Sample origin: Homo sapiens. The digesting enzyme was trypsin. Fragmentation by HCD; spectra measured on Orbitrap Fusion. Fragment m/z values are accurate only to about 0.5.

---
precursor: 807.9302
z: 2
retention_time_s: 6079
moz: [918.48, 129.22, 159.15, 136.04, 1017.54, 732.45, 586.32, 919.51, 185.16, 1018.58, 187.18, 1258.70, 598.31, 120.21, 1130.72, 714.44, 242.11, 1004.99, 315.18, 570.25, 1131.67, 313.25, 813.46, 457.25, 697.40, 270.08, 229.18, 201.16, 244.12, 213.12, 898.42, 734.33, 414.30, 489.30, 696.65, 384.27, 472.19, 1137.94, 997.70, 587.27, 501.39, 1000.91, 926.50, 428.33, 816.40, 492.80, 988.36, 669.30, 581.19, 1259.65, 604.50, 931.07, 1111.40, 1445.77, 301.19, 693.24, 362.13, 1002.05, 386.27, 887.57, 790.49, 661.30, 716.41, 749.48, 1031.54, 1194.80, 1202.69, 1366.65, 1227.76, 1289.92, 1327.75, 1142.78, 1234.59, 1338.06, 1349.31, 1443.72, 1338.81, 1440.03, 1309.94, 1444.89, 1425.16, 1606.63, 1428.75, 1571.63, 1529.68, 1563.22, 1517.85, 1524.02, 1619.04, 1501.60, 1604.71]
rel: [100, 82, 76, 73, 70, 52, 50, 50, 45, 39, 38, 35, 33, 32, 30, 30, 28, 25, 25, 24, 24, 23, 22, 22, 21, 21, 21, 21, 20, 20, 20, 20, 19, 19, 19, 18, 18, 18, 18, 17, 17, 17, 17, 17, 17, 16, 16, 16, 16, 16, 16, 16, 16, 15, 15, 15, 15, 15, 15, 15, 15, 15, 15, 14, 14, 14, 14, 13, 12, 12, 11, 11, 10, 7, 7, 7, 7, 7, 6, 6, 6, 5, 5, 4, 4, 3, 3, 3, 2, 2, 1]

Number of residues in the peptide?
Length: 14 residues.

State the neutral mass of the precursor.
1613.846 Da; that is (m/z − 1.00728) times 2.

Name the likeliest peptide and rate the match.
1. VAWGALVWAATWQR: almost certain

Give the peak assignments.
- 159.15: imm W
- 386.27: a4
- 414.30: b4
- 457.25: a5
- 472.19: y3-NH3
- 489.30: y3
- 598.31: b6
- 661.30: y5
- 697.40: b7
- 732.45: y6
- 918.48: y7
- 919.51: y7 M+1
- 926.50: a9
- 1017.54: y8
- 1018.58: y8 M+1
- 1130.72: y9
- 1131.67: y9 M+1
- 1258.70: y11
- 1259.65: y11 M+1

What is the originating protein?
GH3 domain-containing protein (GHDC, Q8N2G8), residues 39 to 52.

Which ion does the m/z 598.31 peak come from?
Peak at m/z 598.31, assigned b6: the first 6 residues (VAWGAL), charge 1+.

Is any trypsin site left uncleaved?
No, none.

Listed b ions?
b4, b6 and b7.